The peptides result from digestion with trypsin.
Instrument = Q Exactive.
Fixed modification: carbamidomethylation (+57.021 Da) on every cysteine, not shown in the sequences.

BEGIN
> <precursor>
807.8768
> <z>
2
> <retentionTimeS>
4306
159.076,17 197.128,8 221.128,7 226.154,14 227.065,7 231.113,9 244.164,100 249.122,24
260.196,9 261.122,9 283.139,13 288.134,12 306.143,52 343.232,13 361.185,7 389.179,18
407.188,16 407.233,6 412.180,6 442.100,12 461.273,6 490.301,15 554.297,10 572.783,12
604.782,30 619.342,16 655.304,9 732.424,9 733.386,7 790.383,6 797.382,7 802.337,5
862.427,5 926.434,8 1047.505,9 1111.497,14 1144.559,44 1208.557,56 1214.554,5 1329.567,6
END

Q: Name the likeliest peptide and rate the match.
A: TGFTPGQENEFM[Oxidation]IK
Reliability: 0.99

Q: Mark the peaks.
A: y2 at 260.196, y3 at 407.233, y4 at 554.297, y6 at 797.382, y7 at 926.434, y9 at 1111.497, y10 at 1208.557, y10++ at 604.782, y11++ at 655.304, b2 at 159.076, b3 at 306.143, b4 at 407.188, y3-CH4SO at 343.232, y4-CH4SO at 490.301, y5-CH4SO at 619.342, y6-CH4SO at 733.386, y7-CH4SO at 862.427, y9-CH4SO at 1047.505, y10-CH4SO at 1144.559, y10-CH4SO++ at 572.783, b3-H2O at 288.134, b4-H2O at 389.179, int(FT-CO) at 221.128, int(FT-H2O) at 231.113, int(FT) at 249.122, int(PGQ) at 283.139, int(PGQE) at 412.180

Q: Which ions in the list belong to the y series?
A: y2, y3, y4, y6, y7, y9, y10 and y11.